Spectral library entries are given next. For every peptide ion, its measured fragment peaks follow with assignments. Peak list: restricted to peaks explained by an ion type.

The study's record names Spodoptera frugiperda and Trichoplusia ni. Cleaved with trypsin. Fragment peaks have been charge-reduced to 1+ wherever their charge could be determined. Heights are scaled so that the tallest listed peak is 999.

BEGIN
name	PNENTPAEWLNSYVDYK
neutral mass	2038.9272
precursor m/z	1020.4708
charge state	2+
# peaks
129.102/408 <y1-18>
130.086/175 <y1-17>
136.076/559 <Y immonium>
147.113/479 <y1>
184.108/169 <a2>
195.078/181 <b2-17>
212.103/999 <b2>
216.098/379 <internal NT>
244.093/340 <internal NE>
298.140/308 <internal PAE>
310.176/798 <y2>
341.146/742 <b3>
425.203/303 <y3>
455.187/268 <b4>
484.220/175 <internal PAEW>
500.248/589 <internal AEWL>
524.273/271 <y4>
538.224/259 <b5-18>
556.238/150 <b5>
774.367/313 <y6>
888.408/321 <y7>
1001.495/359 <y8>
1187.569/287 <y9>
1484.703/753 <y12>
END
Probability correct: 99%